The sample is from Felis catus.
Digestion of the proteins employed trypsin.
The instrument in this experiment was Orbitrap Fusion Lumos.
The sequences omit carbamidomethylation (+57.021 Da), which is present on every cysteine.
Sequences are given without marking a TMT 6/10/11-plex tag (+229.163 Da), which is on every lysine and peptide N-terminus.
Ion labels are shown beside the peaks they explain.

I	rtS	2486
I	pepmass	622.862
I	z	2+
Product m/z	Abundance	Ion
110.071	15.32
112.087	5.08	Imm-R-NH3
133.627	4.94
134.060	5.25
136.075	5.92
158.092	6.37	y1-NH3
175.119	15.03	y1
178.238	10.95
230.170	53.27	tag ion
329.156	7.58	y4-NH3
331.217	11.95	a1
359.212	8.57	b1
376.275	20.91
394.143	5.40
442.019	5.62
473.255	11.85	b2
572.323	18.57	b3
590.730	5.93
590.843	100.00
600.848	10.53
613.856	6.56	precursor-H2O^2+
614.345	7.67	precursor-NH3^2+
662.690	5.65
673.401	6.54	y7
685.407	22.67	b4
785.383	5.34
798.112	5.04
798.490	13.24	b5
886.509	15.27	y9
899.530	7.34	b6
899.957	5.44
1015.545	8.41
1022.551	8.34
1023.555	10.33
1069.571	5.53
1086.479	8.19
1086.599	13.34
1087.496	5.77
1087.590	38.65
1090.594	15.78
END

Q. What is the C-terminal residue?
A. R, arginine.

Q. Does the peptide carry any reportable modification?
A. No, none to report.

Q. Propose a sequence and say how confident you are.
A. ENVLITGGGR
Reliability: 99%

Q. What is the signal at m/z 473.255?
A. You are looking at b2 at m/z 473.255, which corresponds to the first 2 residues (EN), charge 1+.

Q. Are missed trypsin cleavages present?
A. No missed sites.

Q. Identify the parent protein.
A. Ketoreductase domain-containing protein (DHRS3, A0ABI8AP08), residues 72 to 81.

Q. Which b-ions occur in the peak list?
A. b1, b2, b3, b4, b5 and b6.